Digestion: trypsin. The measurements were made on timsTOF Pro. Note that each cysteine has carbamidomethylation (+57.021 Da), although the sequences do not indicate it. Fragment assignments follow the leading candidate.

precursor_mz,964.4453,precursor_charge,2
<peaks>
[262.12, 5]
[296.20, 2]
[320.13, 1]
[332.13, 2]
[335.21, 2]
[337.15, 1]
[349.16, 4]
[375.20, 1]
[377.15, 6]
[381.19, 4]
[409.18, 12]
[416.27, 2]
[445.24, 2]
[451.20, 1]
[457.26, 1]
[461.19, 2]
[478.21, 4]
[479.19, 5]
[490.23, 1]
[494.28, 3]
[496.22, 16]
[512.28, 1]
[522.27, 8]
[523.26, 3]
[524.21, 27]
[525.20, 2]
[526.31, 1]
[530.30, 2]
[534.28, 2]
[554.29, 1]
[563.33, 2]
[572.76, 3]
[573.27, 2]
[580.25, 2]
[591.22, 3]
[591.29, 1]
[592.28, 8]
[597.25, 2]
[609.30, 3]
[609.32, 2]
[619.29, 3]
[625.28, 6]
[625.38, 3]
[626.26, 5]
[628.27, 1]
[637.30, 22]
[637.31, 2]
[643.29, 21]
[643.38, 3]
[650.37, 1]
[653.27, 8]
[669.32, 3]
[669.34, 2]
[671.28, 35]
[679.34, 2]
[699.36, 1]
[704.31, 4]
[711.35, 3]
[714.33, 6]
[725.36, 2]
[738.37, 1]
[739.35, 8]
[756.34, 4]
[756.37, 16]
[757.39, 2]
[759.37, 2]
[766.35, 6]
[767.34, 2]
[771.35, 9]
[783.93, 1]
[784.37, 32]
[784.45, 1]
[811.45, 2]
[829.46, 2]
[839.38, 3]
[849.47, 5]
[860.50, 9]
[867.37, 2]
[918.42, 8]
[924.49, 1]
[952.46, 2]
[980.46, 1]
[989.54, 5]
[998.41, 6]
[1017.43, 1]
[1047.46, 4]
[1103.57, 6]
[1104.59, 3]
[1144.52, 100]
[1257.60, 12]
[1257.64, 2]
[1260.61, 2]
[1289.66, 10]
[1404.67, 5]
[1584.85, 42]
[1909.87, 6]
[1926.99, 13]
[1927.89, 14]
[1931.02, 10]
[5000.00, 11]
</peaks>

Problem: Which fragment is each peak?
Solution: 262.12 (internal-GGF); 320.13 (b(3)); 377.15 (b(4)); 409.18 (internal-GGFF); 478.21 (internal-FGCL); 496.22 (a(5)); 524.21 (b(5)); 572.76 (y(9)^2+); 591.22 (internal-PEFGC); 643.29 (a(6)); 653.27 (b(6)-H2O); 671.28 (b(6)); 704.31 (internal-PEFGCL); 714.33 (y(5)); 756.37 (a(7)); 766.35 (b(7)-H2O); 771.35 (y(6)); 784.37 (b(7)); 918.42 (y(7)); 1047.46 (y(8)); 1144.52 (y(9)); 1257.60 (y(10)); 1404.67 (y(11))

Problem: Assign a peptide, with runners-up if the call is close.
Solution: FDGGFFIPEFGCLYMK (0.99)

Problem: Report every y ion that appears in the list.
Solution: y5, y6, y7, y8, y9, y10 and y11.